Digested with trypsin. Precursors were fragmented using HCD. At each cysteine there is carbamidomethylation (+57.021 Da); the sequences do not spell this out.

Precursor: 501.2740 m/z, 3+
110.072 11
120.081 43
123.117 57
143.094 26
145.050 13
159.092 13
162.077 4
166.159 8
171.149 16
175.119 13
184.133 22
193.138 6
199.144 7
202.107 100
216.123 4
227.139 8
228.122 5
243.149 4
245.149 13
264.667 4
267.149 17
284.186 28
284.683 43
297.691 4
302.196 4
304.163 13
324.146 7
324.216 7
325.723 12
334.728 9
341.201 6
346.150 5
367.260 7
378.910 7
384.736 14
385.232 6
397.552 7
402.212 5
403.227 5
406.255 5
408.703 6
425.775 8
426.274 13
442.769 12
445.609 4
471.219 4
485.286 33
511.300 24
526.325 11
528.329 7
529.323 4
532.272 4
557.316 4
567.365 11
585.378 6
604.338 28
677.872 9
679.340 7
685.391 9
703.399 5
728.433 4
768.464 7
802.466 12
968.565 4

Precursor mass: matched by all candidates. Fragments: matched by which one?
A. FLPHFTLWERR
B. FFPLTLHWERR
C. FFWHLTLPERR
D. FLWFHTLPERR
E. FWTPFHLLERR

Selected: C, FFWHLTLPERR.

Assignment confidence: 0.99
Annotated peaks: 120.081 = imm F; 604.338 = y9++; 511.300 = y8++; 267.149 = a2; 175.119 = y1; 159.092 = imm W; 442.769 = y7++; 110.072 = imm H; 677.872 = y10++; 341.201 = y8+++; 403.227 = y9+++; 557.316 = y4